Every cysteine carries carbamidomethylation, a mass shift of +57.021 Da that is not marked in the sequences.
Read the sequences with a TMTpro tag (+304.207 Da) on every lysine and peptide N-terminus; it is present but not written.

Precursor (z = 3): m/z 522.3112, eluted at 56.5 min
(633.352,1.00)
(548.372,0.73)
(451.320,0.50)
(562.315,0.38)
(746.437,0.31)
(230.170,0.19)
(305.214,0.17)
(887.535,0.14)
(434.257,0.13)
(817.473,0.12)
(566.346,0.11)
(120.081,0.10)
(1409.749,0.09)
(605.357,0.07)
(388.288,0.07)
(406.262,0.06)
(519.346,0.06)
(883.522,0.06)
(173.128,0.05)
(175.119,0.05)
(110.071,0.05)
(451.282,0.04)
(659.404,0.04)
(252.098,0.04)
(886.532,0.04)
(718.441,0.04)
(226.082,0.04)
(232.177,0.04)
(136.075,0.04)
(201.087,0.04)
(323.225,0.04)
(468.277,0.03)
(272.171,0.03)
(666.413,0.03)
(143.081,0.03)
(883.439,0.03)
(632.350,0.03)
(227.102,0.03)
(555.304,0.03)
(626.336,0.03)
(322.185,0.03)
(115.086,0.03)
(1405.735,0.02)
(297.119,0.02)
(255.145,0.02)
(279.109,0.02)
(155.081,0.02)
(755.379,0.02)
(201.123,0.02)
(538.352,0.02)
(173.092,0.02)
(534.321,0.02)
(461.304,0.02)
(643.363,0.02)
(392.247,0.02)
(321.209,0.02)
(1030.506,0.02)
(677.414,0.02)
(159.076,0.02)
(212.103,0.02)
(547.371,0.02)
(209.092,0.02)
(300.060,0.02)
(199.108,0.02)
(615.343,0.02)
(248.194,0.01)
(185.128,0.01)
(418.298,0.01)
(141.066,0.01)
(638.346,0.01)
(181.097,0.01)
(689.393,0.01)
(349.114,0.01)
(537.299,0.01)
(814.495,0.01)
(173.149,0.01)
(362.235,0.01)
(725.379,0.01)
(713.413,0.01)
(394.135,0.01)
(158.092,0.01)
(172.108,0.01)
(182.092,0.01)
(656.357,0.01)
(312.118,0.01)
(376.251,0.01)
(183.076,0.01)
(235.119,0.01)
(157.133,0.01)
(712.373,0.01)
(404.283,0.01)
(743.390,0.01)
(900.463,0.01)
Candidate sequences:
#1 EQALAAEPK [99%]
PTMs: only the fixed ones
Monoisotopic mass: 1563.9118 Da
Mass error: +0.0 ppm
Share of listed intensity explained: 64%
Cleavages seen: 8 of 8
Measured neutral mass: 1563.912 Da
Residues the ladder does not order: none
Marked peaks: 451.320 [y1] | 548.372 [y2] | 677.414 [y3] | 434.257 [b1] | 562.315 [b2] | 633.352 [b3] | 746.437 [b4] | 817.473 [b5] | 659.404 [y3-18] | 615.343 [b3-18] | 406.262 [a1] | 534.321 [a2] | 605.357 [a3] | 718.441 [a4] | 115.086 [AA-28 internal] | 143.081 [AA internal] | 157.133 [AL-28 internal] | 173.092 [AE-28 internal] | 183.076 [AE-18 internal] | 185.128 [AL internal] | 199.108 [EP-28 internal] | 201.087 [AE internal] | 209.092 [EP-18 internal] | 227.102 [EP internal] | 305.214 [whole tag]

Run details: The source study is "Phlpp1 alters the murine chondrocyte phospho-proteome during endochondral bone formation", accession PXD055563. The biological source of the sample is Mus musculus. Conditions of this sample: material: chondrocytes; extract: total protein (unenriched); fraction: 09. Cleavage enzyme: trypsin. The instrument in this experiment was Orbitrap Fusion Lumos.